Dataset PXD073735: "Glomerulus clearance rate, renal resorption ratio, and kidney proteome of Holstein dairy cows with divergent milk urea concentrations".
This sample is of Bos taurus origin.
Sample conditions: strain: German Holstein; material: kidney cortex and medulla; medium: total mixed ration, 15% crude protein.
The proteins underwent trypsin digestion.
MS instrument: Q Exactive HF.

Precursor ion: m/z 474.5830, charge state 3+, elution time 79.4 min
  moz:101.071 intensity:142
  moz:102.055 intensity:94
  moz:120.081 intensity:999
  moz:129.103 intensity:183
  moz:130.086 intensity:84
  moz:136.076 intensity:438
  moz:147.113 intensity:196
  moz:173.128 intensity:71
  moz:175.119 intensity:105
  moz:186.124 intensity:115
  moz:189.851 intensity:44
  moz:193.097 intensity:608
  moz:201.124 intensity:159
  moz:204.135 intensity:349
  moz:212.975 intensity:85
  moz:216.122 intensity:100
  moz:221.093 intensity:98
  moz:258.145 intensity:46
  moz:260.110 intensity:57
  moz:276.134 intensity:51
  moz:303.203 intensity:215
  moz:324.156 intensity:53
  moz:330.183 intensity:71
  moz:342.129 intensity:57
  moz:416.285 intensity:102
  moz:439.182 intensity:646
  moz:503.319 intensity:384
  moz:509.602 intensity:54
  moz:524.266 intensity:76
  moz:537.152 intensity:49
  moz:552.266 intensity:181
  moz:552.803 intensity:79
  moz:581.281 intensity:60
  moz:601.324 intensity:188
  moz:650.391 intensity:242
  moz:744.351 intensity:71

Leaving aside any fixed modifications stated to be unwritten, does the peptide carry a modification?
No, none to report.

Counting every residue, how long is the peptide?
Number of residues: 13.

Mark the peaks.
E immonium = 102.055, F immonium = 120.081, y(1)-H2O = 129.103, y(1)-NH3 = 130.086, Y immonium = 136.076, y(1) = 147.113, int(SL-CO) = 173.128, y(2)-H2O = 186.124, a(2) = 193.097, int(SL) = 201.124, y(2) = 204.135, b(2) = 221.093, y(3) = 303.203, int(PPE) = 324.156, int(PED) = 342.129, y(4) = 416.285, int(PPED) = 439.182, y(5) = 503.319, int(PPEDI) = 552.266, y(10) 2+ = 552.803, y(11) 2+ = 601.324, y(6) = 650.391

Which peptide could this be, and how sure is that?
GYPPEDIFSLVGK - 99%

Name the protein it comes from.
N-acetylneuraminate-9-phosphate synthase (NANS, Q1RMX7), residues 321 to 333.

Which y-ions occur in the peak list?
y1, y2, y3, y4, y5, y6, y10 and y11.